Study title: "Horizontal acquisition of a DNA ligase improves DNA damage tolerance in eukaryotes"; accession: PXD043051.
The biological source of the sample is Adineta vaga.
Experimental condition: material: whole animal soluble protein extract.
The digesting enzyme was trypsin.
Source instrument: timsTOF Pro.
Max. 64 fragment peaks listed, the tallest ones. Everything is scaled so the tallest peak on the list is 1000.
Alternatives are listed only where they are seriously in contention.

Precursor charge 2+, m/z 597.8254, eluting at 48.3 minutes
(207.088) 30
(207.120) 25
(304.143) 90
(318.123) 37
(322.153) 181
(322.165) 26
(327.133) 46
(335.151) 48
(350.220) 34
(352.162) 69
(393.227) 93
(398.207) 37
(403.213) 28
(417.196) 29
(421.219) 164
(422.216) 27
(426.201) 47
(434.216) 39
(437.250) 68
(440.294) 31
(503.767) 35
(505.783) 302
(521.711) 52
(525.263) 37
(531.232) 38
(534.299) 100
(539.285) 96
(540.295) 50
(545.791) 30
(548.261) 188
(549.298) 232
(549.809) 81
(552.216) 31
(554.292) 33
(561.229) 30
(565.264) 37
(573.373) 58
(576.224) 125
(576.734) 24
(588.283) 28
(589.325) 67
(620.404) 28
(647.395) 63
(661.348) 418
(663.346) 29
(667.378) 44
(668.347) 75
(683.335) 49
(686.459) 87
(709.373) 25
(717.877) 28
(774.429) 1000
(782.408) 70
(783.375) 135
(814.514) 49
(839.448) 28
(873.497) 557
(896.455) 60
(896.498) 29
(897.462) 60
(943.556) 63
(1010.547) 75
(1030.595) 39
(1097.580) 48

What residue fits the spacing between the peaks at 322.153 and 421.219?
The two peaks differ by 99.066; this matches valine (V), residue mass 99.068.

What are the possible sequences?
PSHVLINVC(cam)R
Confidence: high, 99%

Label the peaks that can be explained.
774.429 = y6+, 873.497 = y7+, 661.348 = y5+, 505.783 = y8++, 549.298 = y9++, 548.261 = y4+, 322.153 = b3+, 421.219 = b4+, 534.299 = b5+, 393.227 = a4+, 304.143 = b3-H2O+, 1010.547 = y8+, 437.250 = y7++, 647.395 = b6+, 540.295 = y9-H2O++, 335.151 = y2+, 1097.580 = y9+, 434.216 = y3+, 531.232 = y4-NH3+, 318.123 = y2-NH3+, 350.220 = internal HVL, 417.196 = y3-NH3+, 403.213 = b4-H2O+

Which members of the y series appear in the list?
y2, y3, y4, y5, y6, y7, y8 and y9.

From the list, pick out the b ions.
b3, b4, b5 and b6.

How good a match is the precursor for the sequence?
Calc. m/z 597.8242, error +2.0 ppm.